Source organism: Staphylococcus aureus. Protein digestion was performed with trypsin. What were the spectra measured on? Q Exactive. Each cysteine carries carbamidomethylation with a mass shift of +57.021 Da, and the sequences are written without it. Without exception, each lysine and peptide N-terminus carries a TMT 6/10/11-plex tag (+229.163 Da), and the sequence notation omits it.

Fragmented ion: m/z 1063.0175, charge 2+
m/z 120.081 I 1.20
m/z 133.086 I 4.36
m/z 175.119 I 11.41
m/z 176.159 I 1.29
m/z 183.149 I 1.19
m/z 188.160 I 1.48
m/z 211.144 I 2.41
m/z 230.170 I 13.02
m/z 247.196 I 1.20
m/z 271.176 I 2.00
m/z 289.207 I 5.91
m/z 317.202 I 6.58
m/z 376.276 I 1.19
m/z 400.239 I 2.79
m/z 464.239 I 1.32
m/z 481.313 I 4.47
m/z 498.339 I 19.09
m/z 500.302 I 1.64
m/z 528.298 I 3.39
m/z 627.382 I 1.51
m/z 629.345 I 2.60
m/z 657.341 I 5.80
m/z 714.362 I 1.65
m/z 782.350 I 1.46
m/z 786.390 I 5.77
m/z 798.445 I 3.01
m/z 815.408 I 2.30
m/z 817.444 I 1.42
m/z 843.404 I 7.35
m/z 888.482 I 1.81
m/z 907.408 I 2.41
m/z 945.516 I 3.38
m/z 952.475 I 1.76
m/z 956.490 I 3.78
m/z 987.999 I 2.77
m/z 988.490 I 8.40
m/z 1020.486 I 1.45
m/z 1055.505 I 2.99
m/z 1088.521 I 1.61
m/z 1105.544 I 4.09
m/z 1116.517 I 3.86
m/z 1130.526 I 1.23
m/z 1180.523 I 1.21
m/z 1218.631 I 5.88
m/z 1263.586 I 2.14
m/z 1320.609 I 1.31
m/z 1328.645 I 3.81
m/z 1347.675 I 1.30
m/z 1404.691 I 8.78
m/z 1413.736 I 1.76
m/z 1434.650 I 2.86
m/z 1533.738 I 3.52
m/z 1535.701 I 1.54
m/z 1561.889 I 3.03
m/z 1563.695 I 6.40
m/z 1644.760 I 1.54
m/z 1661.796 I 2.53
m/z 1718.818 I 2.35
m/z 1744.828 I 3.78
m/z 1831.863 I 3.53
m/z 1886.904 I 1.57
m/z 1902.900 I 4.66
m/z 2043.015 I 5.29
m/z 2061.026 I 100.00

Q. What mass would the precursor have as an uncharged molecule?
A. Using (m/z − 1.00728) × 2, the mass is 2124.020 Da.

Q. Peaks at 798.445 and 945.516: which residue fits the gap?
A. The gap comes to 147.071. The residue that fits is phenylalanine (F), residue mass 147.068.

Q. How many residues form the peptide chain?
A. It has 16 residues.

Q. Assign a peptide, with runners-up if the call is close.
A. SM[+15.9949]QEGELCFGNEPLLR
Certainty: 0.99

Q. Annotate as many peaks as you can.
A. 120.081 Imm-F | 175.119 y1+ | 230.170 tag ion | 271.176 y2-NH3+ | 289.207 a1+ | 317.202 b1+ | 400.239 b2-CH4SO+ | 464.239 b2+ | 481.313 y4-NH3+ | 498.339 y4+ | 528.298 b3-CH4SO+ | 627.382 y5+ | 657.341 b4-CH4SO+ | 714.362 b5-CH4SO+ | 798.445 y7+ | 843.404 b6-CH4SO+ | 907.408 b6+ | 945.516 y8+ | 956.490 b7-CH4SO+ | 1020.486 b7+ | 1088.521 y9-NH3+ | 1105.544 y9+ | 1116.517 b8-CH4SO+ | 1180.523 b8+ | 1218.631 y10+ | 1263.586 b9-CH4SO+ | 1320.609 b10-CH4SO+ | 1347.675 y11+ | 1404.691 y12+ | 1434.650 b11-CH4SO+ | 1533.738 y13+ | 1563.695 b12-CH4SO+ | 1644.760 y14-NH3+ | 1661.796 y14+ | 1744.828 y15-CH4SO+ | 1886.904 b15-CH4SO+